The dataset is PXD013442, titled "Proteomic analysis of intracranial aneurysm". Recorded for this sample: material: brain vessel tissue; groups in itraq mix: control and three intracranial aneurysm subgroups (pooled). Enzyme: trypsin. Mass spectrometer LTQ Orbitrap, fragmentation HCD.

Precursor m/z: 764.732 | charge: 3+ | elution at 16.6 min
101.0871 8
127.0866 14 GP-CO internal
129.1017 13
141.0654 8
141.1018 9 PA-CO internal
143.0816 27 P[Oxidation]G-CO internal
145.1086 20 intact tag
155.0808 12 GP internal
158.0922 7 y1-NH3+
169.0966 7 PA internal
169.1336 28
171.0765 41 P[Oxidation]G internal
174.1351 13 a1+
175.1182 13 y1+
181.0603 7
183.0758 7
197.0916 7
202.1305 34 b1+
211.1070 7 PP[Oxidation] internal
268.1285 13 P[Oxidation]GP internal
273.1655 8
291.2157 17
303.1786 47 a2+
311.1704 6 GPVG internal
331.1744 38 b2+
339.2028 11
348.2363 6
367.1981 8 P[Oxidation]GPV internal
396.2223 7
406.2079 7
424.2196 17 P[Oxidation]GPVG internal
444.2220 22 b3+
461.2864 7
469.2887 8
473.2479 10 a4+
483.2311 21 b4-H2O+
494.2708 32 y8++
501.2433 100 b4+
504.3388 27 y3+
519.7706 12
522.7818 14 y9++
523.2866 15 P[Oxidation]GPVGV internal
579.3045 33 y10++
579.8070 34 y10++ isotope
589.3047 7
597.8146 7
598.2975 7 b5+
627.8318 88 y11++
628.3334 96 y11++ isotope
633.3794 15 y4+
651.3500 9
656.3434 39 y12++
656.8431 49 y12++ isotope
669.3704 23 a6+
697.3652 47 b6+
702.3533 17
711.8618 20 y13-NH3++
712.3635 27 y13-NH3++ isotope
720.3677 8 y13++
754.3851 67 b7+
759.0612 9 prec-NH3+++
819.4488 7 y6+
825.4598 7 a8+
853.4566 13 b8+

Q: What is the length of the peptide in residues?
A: It contains 21 residues.

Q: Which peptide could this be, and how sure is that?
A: [iTRAQ4plex]-GEP[Oxidation]GPVGVQGPP[Oxidation]GPAGEEGK[iTRAQ4plex]R [0.90]

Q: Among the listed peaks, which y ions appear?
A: y1, y3, y4, y6, y8, y9, y10, y11, y12 and y13.

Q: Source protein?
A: Collagen alpha-1(I) chain (COL1A1, P02452), residues 449 to 469.

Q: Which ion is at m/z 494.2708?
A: The m/z 494.2708 peak is y8++, meaning the last 8 residues (PAGEEGKR), charge 2+.

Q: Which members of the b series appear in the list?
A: b1, b2, b3, b4, b5, b6, b7 and b8.